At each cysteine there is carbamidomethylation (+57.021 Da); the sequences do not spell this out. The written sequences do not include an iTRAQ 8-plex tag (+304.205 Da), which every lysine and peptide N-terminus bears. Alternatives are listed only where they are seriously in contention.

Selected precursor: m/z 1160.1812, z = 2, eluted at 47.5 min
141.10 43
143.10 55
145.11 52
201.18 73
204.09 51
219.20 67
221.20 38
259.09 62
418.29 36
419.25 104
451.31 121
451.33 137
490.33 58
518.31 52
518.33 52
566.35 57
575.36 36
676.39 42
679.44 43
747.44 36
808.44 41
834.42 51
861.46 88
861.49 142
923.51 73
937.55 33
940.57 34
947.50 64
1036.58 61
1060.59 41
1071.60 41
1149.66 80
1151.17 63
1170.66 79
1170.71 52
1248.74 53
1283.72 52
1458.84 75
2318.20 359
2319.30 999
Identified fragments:
y1 +K: 451.33
y2 +D: 566.35
y5 +DEI: 923.51
y6 +I: 1036.58
y7 +L: 1149.66
y8 +V: 1248.74
b1 +N: 419.25
b3 +VG: 575.36
b4 +T: 676.39
b5 +A: 747.44
b6 +N: 861.46
b8 +PL: 1071.60
b9 +V: 1170.66
a2: 490.33
precursor-H2O^2: 1151.17
Peptide candidates:
* NVGTANPLVLIDEIDK: 99%
Theoretical neutral mass: 2318.3307 Da
Explained intensity: 27%
Stretches of unproven order: V2-G3, P7-L8, D12-I14

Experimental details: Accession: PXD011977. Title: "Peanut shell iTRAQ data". Organism of origin: Arachis hypogaea. Experimental condition: run type: fraction series; material: shell; extract: high-pH reversed-phase peptide fraction; itraq channels: mixed treatment conditions. The proteins had been digested by trypsin. Instrument used: TripleTOF 5600.